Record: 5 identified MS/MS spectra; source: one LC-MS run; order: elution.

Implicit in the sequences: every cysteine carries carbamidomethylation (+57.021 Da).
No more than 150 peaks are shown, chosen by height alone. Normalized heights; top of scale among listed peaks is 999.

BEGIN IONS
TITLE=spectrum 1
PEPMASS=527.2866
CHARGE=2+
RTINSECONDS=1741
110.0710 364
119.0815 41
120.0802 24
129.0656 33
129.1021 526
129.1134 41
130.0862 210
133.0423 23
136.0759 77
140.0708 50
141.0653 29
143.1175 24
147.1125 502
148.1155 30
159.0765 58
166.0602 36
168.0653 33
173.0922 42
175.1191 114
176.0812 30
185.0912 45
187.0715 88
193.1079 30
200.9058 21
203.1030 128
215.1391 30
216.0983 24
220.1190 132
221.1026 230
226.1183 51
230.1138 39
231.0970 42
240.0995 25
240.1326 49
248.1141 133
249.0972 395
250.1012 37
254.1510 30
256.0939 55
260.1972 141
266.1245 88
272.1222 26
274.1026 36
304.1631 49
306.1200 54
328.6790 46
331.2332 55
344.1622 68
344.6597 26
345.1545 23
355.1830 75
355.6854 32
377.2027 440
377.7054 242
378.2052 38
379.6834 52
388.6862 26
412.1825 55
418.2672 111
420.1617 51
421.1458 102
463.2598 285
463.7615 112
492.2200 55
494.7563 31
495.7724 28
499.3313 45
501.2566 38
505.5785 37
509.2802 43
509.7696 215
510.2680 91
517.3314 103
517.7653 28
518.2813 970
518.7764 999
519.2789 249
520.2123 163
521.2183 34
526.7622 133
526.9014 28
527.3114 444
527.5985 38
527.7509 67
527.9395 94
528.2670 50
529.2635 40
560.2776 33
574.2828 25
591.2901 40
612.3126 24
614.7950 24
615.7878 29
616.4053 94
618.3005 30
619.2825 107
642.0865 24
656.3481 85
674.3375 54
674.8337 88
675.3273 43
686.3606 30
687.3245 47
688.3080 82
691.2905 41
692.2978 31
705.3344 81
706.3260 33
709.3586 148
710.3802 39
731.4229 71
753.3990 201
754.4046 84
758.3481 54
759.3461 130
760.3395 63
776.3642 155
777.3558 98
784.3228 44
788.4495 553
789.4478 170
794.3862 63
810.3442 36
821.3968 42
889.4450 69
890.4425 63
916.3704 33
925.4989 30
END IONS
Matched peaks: 147.1125: y(1), 260.1972: y(2), 331.2332: y(3), 418.2672: y(4), 517.3314: y(5), 616.4053: y(6), 731.4229: y(7), 788.4495: y(8), 925.4989: y(9), 463.2598: y(9)^2, 266.1245: b(2), 794.3862: b(8), 129.1021: y(1)-H2O, 130.0862: y(1)-NH3, 499.3313: y(5)-H2O, 248.1141: b(2)-H2O, 249.0972: b(2)-NH3, 306.1200: b(3)-NH3, 420.1617: b(4)-H2O, 421.1458: b(4)-NH3, 520.2123: b(5)-NH3, 618.3005: b(6)-H2O, 619.2825: b(6)-NH3, 705.3344: b(7)-H2O, 706.3260: b(7)-NH3, 776.3642: b(8)-H2O, 777.3558: b(8)-NH3, 388.6862: b(8)-H2O^2, 889.4450: b(9)-H2O, 518.2813: precursor-H2O^2, 518.7764: precursor-NH3^2, 141.0653: SA-H2O internal, 159.0765: SA internal, 272.1222: GDV internal, 110.0710: imm H, 148.1155: y(1) M+1, 250.1012: b(2)-NH3 M+1, 463.7615: y(9)^2 M+1, 519.2789: precursor-NH3^2 M+1, 521.2183: b(5)-NH3 M+1, 789.4478: y(8) M+1, 890.4425: b(9)-H2O M+1
Leading candidate: QHGDVVSAIK
Confidence: very strong
Alternative assignments: none

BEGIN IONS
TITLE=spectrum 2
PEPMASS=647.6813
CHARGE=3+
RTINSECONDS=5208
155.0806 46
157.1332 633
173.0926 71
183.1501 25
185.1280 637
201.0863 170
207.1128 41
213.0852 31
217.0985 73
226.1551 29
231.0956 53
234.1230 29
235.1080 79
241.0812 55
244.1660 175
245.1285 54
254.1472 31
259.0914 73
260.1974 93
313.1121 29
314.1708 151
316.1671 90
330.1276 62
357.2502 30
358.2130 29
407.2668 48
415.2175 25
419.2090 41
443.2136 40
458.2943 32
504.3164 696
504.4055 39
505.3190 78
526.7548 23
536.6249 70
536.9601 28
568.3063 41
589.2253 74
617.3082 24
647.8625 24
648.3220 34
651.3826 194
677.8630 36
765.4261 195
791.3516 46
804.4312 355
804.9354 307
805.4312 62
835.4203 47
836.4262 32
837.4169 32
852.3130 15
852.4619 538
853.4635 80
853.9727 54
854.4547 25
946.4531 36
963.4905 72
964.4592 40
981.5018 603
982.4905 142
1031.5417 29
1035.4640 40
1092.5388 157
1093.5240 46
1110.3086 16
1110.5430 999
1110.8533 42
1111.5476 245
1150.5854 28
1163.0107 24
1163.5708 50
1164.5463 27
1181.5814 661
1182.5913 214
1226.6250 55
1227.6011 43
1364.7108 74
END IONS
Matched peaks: 244.1660: y(2), 357.2502: y(3), 458.2943: y(4), 1226.6250: y(12), 677.8630: y(13)^2, 804.4312: y(16)^2, 536.6249: y(16)^3, 235.1080: b(2), 358.2130: b(7)^2, 226.1551: y(2)-H2O, 217.0985: b(2)-H2O, 316.1671: b(3)-H2O, 207.1128: a(2), 536.9601: y(16)^3 M+1, 804.9354: y(16)^2 M+1, 805.4312: y(16)^2 M+2
Leading candidate: FSVPGVKGEGPDVDVTLPK
Confidence: strong
Alternative assignments: none
Likely also present: IAEESNFPFIK [z=2] - 185.1280: b(2), 260.1974: y(2), 314.1708: b(3), 407.2668: y(3), 443.2136: b(4), 504.3164: y(4), 651.3826: y(5), 765.4261: y(6), 791.3516: b(7), 852.4619: y(7), 981.5018: y(8), 1110.5430: y(9), 1181.5814: y(10)

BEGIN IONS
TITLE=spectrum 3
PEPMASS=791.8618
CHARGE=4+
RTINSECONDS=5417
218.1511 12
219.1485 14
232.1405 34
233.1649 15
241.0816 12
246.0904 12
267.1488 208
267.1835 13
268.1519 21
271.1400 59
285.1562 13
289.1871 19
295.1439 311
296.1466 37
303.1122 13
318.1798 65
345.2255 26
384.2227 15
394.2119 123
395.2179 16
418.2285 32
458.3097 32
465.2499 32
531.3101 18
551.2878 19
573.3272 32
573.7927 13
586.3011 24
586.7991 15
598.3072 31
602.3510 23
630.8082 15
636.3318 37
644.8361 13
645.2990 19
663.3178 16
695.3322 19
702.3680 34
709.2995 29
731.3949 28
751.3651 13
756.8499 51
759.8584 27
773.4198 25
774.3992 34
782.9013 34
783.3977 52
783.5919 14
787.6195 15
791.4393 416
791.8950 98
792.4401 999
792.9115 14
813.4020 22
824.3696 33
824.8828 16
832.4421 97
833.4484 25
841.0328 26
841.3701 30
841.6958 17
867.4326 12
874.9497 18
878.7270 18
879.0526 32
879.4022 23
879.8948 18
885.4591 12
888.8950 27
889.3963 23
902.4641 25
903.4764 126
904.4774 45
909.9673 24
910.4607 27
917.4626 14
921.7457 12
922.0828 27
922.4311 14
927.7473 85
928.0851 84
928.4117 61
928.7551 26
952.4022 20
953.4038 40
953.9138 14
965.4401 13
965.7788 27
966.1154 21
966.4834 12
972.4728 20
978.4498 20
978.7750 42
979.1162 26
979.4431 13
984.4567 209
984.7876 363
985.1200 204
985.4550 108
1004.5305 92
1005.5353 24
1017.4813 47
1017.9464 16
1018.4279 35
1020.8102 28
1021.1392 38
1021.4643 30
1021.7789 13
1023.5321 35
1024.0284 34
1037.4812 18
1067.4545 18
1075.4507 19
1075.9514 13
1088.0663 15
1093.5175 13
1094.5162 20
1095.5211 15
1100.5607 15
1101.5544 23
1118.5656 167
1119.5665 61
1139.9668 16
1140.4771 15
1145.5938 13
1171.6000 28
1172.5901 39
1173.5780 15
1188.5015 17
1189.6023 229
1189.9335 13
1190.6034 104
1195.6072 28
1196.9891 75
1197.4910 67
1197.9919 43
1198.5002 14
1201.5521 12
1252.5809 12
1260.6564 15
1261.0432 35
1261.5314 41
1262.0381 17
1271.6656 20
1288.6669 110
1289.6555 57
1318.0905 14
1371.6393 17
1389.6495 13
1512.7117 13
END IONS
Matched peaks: 232.1405: y(2), 345.2255: y(3), 458.3097: y(4), 573.3272: y(5), 702.3680: y(6), 773.4198: y(7), 902.4641: y(8), 1017.4813: y(9), 1145.5938: y(10), 630.8082: y(11)^2, 1389.6495: y(12), 695.3322: y(12)^2, 759.8584: y(13)^2, 824.3696: y(14)^2, 888.8950: y(15)^2, 953.4038: y(16)^2, 1017.9464: y(17)^2, 1075.4507: y(18)^2, 1139.9668: y(19)^2, 1196.9891: y(20)^2, 1261.0432: y(21)^2, 841.0328: y(21)^3, 878.7270: y(22)^3, 927.7473: y(23)^3, 965.4401: y(24)^3, 984.4567: y(25)^3, 271.1400: b(3), 384.2227: b(4), 978.4498: b(25)^3, 1371.6393: b(12)-NH3, 879.4022: b(15)-H2O^2, 787.6195: precursor-NH3^4, 318.1798: GIF internal, 841.3701: y(21)^3 M+1, 889.3963: y(15)^2 M+1, 928.0851: y(23)^3 M+1, 928.4117: y(23)^3 M+2, 953.9138: y(16)^2 M+1, 965.7788: y(24)^3 M+1, 966.1154: y(24)^3 M+2, 984.7876: y(25)^3 M+1, 985.1200: y(25)^3 M+2, 985.4550: y(25)^3 M+3, 1075.9514: y(18)^2 M+1, 1140.4771: y(19)^2 M+1, 1197.4910: y(20)^2 M+1, 1197.9919: y(20)^2 M+2, 1198.5002: y(20)^2 M+3
Leading candidate: NVGIFLKNEDEEEEEEDKDEAEDLLGR
Confidence: very strong
Alternative assignments: none
Likely also present: FFVANTATEALEAAK [z=2] - 218.1511: y(2), 289.1871: y(3), 295.1439: b(2), 394.2119: b(3), 418.2285: y(4), 465.2499: b(4), 602.3510: y(6), 731.3949: y(7), 832.4421: y(8), 903.4764: y(9), 1004.5305: y(10), 1118.5656: y(11), 1189.6023: y(12)

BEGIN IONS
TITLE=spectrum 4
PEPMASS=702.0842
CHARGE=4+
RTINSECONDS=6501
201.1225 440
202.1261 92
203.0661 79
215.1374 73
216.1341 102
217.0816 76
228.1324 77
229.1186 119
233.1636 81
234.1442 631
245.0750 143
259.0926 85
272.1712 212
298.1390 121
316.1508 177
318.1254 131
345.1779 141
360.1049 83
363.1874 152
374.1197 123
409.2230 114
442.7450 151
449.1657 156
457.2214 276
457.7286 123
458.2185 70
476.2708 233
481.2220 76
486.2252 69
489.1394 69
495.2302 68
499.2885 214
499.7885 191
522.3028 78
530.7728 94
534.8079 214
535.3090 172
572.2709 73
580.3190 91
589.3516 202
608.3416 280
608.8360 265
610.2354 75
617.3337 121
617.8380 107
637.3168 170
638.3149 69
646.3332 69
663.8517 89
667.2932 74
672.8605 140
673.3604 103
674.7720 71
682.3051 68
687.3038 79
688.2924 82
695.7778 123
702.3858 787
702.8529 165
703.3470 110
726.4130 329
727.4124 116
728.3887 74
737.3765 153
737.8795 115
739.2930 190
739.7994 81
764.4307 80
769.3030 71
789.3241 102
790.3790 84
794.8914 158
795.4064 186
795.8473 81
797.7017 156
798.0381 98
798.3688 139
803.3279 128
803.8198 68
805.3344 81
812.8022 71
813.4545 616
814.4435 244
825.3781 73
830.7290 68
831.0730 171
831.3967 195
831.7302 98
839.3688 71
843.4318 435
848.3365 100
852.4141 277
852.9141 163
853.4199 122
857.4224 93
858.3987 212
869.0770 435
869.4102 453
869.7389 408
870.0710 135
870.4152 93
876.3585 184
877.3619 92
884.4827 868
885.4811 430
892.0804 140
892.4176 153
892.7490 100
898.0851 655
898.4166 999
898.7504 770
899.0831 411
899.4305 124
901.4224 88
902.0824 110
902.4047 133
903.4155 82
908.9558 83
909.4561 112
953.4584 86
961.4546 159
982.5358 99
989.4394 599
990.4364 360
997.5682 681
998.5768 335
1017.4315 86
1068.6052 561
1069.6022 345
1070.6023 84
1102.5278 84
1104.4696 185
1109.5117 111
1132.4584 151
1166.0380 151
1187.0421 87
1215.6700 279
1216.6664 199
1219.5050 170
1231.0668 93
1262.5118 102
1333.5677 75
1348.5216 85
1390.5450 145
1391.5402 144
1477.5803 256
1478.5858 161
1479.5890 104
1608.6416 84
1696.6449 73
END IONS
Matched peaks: 234.1442: y(2), 363.1874: y(3), 476.2708: y(4), 589.3516: y(5), 726.4130: y(6), 813.4545: y(7), 884.4827: y(8), 442.7450: y(8)^2, 997.5682: y(9), 499.2885: y(9)^2, 1068.6052: y(10), 534.8079: y(10)^2, 1215.6700: y(11), 608.3416: y(11)^2, 672.8605: y(12)^2, 737.3765: y(13)^2, 794.8914: y(14)^2, 852.4141: y(15)^2, 908.9558: y(16)^2, 797.7017: y(21)^3, 830.7290: y(22)^3, 869.0770: y(23)^3, 898.0851: y(24)^3, 201.1225: b(2), 316.1508: b(3), 858.3987: b(8), 989.4394: b(9), 495.2302: b(9)^2, 1102.5278: b(10), 795.8473: b(14)^2, 216.1341: y(2)-H2O, 345.1779: y(3)-H2O, 663.8517: y(12)-H2O^2, 728.3887: y(13)-H2O^2, 1187.0421: y(21)-H2O^2, 298.1390: b(3)-H2O, 486.2252: b(9)-H2O^2, 203.0661: SD internal, 217.0816: ES internal, 229.1186: LD internal, 245.0750: DE internal, 259.0926: EE internal, 360.1049: DDE internal, 374.1197: DEE internal, 202.1261: b(2) M+1, 499.7885: y(9)^2 M+1, 535.3090: y(10)^2 M+1, 673.3604: y(12)^2 M+1, 727.4124: y(6) M+1, 737.8795: y(13)^2 M+1, 798.0381: y(21)^3 M+1, 798.3688: y(21)^3 M+2, 852.9141: y(15)^2 M+1, 853.4199: y(15)^2 M+2, 869.4102: y(23)^3 M+1, 869.7389: y(23)^3 M+2, 870.0710: y(23)^3 M+3, 885.4811: y(8) M+1, 898.4166: y(24)^3 M+1, 898.7504: y(24)^3 M+2, 899.0831: y(24)^3 M+3, 909.4561: y(16)^2 M+1, 990.4364: b(9) M+1, 998.5768: y(9) M+1, 1069.6022: y(10) M+1, 1070.6023: y(10) M+2, 1216.6664: y(11) M+1
Leading candidate: LSDVDRDGMLDDEEFALASHLIESK
Confidence: very strong
Alternative assignments: none

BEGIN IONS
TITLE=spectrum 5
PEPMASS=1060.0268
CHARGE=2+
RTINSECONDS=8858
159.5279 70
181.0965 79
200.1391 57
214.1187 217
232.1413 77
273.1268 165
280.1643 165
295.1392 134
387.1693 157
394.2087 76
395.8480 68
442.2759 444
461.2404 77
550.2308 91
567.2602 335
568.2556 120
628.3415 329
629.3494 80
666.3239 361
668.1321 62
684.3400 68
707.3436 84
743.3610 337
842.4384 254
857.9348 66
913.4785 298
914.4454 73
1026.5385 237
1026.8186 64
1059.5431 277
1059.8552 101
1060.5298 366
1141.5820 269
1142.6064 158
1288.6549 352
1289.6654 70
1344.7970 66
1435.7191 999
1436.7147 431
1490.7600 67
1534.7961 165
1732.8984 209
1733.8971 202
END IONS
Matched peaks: 232.1413: y(2), 442.2759: y(4), 913.4785: y(9), 1141.5820: y(11), 1288.6549: y(12), 1435.7191: y(13), 1534.7961: y(14), 1732.8984: y(16), 273.1268: b(2), 387.1693: b(3), 684.3400: b(6), 857.9348: y(16)-H2O^2, 567.2602: b(5)-H2O, 666.3239: b(6)-H2O, 214.1187: VN internal, 394.2087: VFF internal, 1289.6654: y(12) M+1, 1436.7147: y(13) M+1, 1733.8971: y(16) M+1
Leading candidate: [+42.0106]-MVNPTVFFDITANGQPLGR
Confidence: very strong
Alternative assignments: none

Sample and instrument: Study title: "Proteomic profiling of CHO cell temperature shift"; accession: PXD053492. Sample source (organism): Cricetulus griseus. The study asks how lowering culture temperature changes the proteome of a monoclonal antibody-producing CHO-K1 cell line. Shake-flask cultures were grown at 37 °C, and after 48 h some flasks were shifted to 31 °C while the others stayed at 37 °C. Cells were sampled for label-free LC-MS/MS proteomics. Experimental condition: strain: CHO-K1 (monoclonal antibody producing); material: cells; medium: SFM-II; treatment: 37 °C (no shift). Proteins were subjected to digestion with trypsin. The mass spectrometer used was Orbitrap Eclipse, with HCD as the fragmentation method.